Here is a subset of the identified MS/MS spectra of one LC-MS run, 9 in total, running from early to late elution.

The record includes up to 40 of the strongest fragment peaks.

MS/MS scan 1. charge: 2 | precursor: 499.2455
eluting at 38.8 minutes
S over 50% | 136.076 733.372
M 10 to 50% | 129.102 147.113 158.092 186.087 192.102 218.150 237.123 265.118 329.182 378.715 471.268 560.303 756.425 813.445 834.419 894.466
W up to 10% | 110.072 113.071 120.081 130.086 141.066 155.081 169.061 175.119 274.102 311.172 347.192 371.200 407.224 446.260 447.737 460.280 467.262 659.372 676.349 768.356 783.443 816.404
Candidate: YTGSELEAK
Confidence in the match: 0.99
Mods: none; Chemical formula: C43H68N10O17; Error: +0.1 ppm
Assignments: 147.11 y1 +K | 218.15 y2 +A | 347.19 y3 +E | 460.28 y4 +L | 676.35 y6 +SE | 733.37 y7 +G | 834.42 y8 +T | 265.12 b2 +YT | 129.10 y1-H2O | 130.09 y1-NH3 | 329.18 y3-H2O | 816.40 y8-H2O | 237.12 a2 | 274.10 internal GSE | 136.08 Y immonium
Likely interfering peptide: NAGPVNVEAK (2+), giving 186.09 b2 | 446.26 y4 | 560.30 y5 | 659.37 y6 | 756.43 y7 | 813.45 y8

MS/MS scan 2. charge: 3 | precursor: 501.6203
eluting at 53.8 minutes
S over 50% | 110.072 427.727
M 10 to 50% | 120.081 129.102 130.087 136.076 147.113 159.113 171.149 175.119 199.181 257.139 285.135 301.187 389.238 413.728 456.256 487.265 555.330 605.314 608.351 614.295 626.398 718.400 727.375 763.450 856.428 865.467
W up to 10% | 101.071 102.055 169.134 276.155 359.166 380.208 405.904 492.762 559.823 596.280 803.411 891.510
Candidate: VSTPVQQHPLLQR
Confidence in the match: 0.99
Mods: none; Chemical formula: C66H111N21O19; Error: +1.7 ppm
Assignments: 175.12 y1 +R | 626.40 y5 | 763.45 y6 +H | 891.51 y7 +Q | 559.82 y9^2+ +VQ | 608.35 y10^2+ +P | 405.90 y10^3+ | 159.11 a2 | 101.07 Q immonium | 110.07 H immonium

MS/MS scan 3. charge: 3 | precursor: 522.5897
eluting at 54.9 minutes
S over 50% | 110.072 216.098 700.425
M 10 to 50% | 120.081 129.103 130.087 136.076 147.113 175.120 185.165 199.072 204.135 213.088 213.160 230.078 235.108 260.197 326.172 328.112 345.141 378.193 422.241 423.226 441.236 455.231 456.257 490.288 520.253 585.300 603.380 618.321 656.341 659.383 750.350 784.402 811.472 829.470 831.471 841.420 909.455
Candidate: DFGHSIPGHGGITDR
Confidence in the match: 0.90
Mods: none; Chemical formula: C67H100N22O22; Error: +5.8 ppm
Assignments: 175.12 y1 +R | 618.32 y6 | 378.19 y7^2+ +H | 909.46 y9 +PG | 455.23 y9^2+ | 235.11 a2 | 110.07 H immonium | 120.08 F immonium

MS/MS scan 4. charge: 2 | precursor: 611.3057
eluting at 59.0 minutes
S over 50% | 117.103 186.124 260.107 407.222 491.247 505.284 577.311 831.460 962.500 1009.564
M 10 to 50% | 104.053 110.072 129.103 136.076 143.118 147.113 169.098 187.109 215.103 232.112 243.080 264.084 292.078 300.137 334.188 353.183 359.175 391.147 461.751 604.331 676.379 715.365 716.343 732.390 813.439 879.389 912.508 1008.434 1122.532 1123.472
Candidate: VC(cam)MVQISQEK
Confidence in the match: 0.99
Mods: carbamidomethylation on C2; Chemical formula: C50H88N14O17S2; Error: +6.1 ppm
Assignments: 147.11 y1 +K | 491.25 y4 +SQE | 604.33 y5 +I | 732.39 y6 +Q | 831.46 y7 +V | 962.50 y8 +M | 1122.53 y9 +C(cam) | 260.11 b2 +VC(cam) | 391.15 b3 +M | 129.10 y1-H2O | 715.37 y6-NH3 | 232.11 a2 | 264.08 internal C(cam)M-CO | 292.08 internal C(cam)M | 359.18 internal MVQ | 104.05 M immonium

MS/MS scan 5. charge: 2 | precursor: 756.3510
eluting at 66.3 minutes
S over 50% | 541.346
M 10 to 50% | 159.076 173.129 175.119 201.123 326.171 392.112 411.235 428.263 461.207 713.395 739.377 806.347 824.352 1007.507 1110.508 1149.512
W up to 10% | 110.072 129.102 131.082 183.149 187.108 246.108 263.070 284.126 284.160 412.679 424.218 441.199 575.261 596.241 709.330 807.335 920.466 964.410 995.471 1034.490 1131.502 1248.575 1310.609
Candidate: M(ox)DEISTALAENSSK
Confidence in the match: 0.90
Mods: oxidation on M1; Chemical formula: C60H102N16O27S; Error: +3.5 ppm
Assignments: 920.47 y9 | 1007.51 y10 +S | 263.07 b2 +M(ox)D | 392.11 b3 +E | 129.10 y1-H2O | 441.20 b4-CH4SO

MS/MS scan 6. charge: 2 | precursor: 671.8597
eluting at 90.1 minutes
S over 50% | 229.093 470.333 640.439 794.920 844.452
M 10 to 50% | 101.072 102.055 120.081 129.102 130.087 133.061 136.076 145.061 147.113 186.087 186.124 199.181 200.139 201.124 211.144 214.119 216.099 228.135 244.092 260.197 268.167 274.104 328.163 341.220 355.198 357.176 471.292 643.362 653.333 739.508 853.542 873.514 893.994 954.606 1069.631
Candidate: SGEDTNVGLPILK
Confidence in the match: 0.90
Mods: none; Chemical formula: C58H99N15O21; Error: -6.8 ppm
Assignments: 147.11 y1 +K | 260.20 y2 +L | 470.33 y4 +PI | 640.44 y6 +GL | 739.51 y7 +V | 954.61 y9 +TN | 1069.63 y10 +D | 145.06 b2 +SG | 274.10 b3 +E | 129.10 y1-H2O | 130.09 y1-NH3 | 268.17 internal GLP | 102.06 E immonium

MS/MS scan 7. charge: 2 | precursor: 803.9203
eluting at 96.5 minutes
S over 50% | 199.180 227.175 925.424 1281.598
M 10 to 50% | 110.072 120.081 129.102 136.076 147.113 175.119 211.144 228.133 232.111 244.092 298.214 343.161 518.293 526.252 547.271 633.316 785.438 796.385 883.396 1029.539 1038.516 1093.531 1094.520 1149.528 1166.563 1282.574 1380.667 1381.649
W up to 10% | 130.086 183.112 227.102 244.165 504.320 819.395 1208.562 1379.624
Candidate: ILVDQIEYDETIR
Confidence in the match: 0.99
Mods: none; Chemical formula: C71H115N17O25; Error: +0.6 ppm
Assignments: 175.12 y1 +R | 518.29 y4 +ETI | 633.32 y5 +D | 796.39 y6 +Y | 925.42 y7 +E | 1038.52 y8 +I | 1166.56 y9 +Q | 1281.60 y10 +D | 1380.67 y11 +V | 227.18 b2 +IL | 1149.53 y9-NH3 | 199.18 a2 | 244.09 internal DQ | 343.16 internal VDQ | 136.08 Y immonium

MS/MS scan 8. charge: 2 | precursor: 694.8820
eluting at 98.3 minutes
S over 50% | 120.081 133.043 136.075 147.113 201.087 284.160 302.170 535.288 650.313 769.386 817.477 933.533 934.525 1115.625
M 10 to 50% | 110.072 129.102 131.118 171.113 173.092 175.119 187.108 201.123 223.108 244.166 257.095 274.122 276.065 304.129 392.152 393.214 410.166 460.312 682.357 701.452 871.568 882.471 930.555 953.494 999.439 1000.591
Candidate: LC(cam)DEGIQLSLIK
Confidence in the match: 0.90
Mods: carbamidomethylation on C2; Chemical formula: C60H105N15O20S; Error: +8.2 ppm
Assignments: 147.11 y1 +K | 460.31 y4 +SLI | 701.45 y6 +QL | 871.57 y8 +GI | 1000.59 y9 +E | 1115.63 y10 +D | 274.12 b2 +LC(cam) | 129.10 y1-H2O | 999.44 b9-NH3 | 133.04 C(cam) immonium

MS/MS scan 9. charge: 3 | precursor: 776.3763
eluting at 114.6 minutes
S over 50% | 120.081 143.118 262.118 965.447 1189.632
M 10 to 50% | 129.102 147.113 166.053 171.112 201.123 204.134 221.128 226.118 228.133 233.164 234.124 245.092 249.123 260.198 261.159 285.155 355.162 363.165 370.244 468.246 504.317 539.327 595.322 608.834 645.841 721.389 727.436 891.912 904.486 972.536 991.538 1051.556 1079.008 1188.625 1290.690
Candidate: GIGGIFFDDYDERDPQEILK
Confidence in the match: 0.90
Mods: none; Chemical formula: C105H155N25O35; Error: -2.0 ppm
Assignments: 147.11 y1 +K | 260.20 y2 +L | 727.44 y6 | 891.91 y14^2+ | 965.45 y15^2+ +F | 1079.01 y18^2+ +GGI | 171.11 b2 +GI | 228.13 b3 +G | 285.16 b4 +G | 129.10 y1-H2O | 143.12 a2 | 355.16 internal PQE | 468.25 internal PQEI | 120.08 F immonium

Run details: Proteins were subjected to digestion with trypsin. Spectra were acquired by HCD fragmentation.